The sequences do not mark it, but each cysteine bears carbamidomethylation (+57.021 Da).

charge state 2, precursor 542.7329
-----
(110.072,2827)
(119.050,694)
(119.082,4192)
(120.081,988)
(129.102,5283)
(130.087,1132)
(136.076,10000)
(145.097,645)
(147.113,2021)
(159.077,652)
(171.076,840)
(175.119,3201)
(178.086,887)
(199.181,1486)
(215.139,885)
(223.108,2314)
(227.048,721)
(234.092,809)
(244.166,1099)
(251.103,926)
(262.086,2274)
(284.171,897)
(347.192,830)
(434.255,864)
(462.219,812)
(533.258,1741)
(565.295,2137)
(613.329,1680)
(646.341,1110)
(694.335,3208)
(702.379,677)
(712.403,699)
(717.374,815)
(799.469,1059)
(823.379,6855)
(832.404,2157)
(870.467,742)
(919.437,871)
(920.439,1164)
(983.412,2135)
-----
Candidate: TCEEMMKR
Est. probability: 99%
Monoisotopic mass: 1083.4511 Da; Explained intensity: 29%; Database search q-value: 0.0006; Cleavage: one end was not made by the enzyme; Order not fixed by the main ion series: M6-K7
Marked peaks:
175.119 y1
434.255 y3
565.295 y4
694.335 y5
823.379 y6
983.412 y7
262.086 b2
234.092 a2

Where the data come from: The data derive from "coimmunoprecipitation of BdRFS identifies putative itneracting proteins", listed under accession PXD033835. The sample comes from Brachypodium distachyon. Conditions of this sample: material: leaf; health: healthy; extract: co-immunoprecipitation eluate, in-gel trypsin digest. The digesting enzyme was trypsin. Which instrument? Q Exactive HF. The software merged each recognised isotope cluster into one peak at charge 1.